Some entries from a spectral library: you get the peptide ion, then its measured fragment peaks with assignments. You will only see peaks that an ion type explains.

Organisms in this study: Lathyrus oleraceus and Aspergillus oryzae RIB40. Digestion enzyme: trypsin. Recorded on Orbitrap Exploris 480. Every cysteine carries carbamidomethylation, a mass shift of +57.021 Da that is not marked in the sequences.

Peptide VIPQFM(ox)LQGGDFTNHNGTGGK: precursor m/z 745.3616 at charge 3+
[120.081,20] = immonium F
[129.103,16] = y1-H2O
[130.086,9] = y1-NH3
[185.165,55] = a2
[198.124,10] = internal PQ-CO
[204.134,8] = y2
[213.159,12] = b2
[226.118,57] = internal PQ
[261.157,12] = y3
[295.111,9] = internal FM(ox)
[373.187,15] = internal PQF
[419.223,11] = y5
[533.266,13] = y6
[631.292,13] = y13(2+)
[633.308,11] = internal PQFM(ox)L
[670.328,12] = y7
[674.645,100] = y19(3+)
[686.802,13] = y14-NH3(2+)
[751.859,17] = y15(2+)
[761.370,13] = internal PQFM(ox)LQ
[784.381,14] = y8
[866.907,15] = y17-CH4SO(2+)
[885.427,9] = y9
[890.399,14] = y17-NH3(2+)
[898.906,15] = y17(2+)
[899.408,24] = b16-H2O(2+)
[954.440,13] = y18-NH3(2+)
[979.468,16] = y19-CH4SO(2+)
[1011.467,28] = y19(2+)
[1032.490,9] = y10
[1261.566,26] = y13
Probability: 0.99